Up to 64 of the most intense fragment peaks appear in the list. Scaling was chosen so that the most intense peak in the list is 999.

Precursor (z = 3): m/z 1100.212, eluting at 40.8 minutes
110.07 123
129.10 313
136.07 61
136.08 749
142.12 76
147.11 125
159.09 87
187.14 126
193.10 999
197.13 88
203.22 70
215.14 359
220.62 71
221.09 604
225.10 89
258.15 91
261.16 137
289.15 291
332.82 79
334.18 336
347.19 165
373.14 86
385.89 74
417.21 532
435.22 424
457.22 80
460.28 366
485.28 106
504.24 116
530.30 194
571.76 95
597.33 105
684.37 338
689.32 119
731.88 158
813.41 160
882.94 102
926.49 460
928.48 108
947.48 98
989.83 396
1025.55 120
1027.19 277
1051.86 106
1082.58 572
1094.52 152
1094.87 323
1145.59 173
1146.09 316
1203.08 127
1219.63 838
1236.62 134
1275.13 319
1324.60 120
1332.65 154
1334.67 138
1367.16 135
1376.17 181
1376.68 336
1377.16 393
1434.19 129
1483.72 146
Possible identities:
1. GYLTLSDSGDKVAVEWDKDHGVLESHLAEK (confidence 0.99)
Modified residues: none | Calculated mass: 3297.6154 Da | Matched intensity: 74% | Taxon: Homo sapiens | Precursor neutral mass: 3297.614 Da
Fragment annotation:
110.07 123 imm. H
129.10 313 y1-18
136.07 61 unassigned
136.08 749 imm. Y
142.12 76 unassigned
147.11 125 y1
159.09 87 imm. W
187.14 126 LT-28 internal
193.10 999 a2
197.13 88 LT-18 internal
203.22 70 unassigned
215.14 359 LT internal
220.62 71 unassigned
221.09 604 b2
225.10 89 SH internal
258.15 91 y2-18
261.16 137 unassigned
289.15 291 unassigned
332.82 79 unassigned
334.18 336 b3
347.19 165 y3
373.14 86 unassigned
385.89 74 unassigned
417.21 532 b4-18
435.22 424 b4
457.22 80 unassigned
460.28 366 y4
485.28 106 unassigned
504.24 116 unassigned
530.30 194 b5-18
571.76 95 unassigned
597.33 105 y5
684.37 338 y6
689.32 119 unassigned
731.88 158 y13^2
813.41 160 y7
882.94 102 unassigned
926.49 460 y8
928.48 108 unassigned
947.48 98 unassigned
989.83 396 unassigned
1025.55 120 y9
1027.19 277 unassigned
1051.86 106 unassigned
1082.58 572 y10
1094.52 152 prec-17^3
1094.87 323 unassigned
1145.59 173 y20^2
1146.09 316 y20^2 isotope
1203.08 127 unassigned
1219.63 838 y11
1236.62 134 b12
1275.13 319 y23^2
1324.60 120 unassigned
1332.65 154 y24^2
1334.67 138 y12
1367.16 135 y25-18^2
1376.17 181 y25^2
1376.68 336 y25^2 isotope
1377.16 393 unassigned
1434.19 129 unassigned
1483.72 146 unassigned

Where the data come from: The sample derives from Homo sapiens. Proteins were proteolysed with trypsin. Fragmentation | HCD.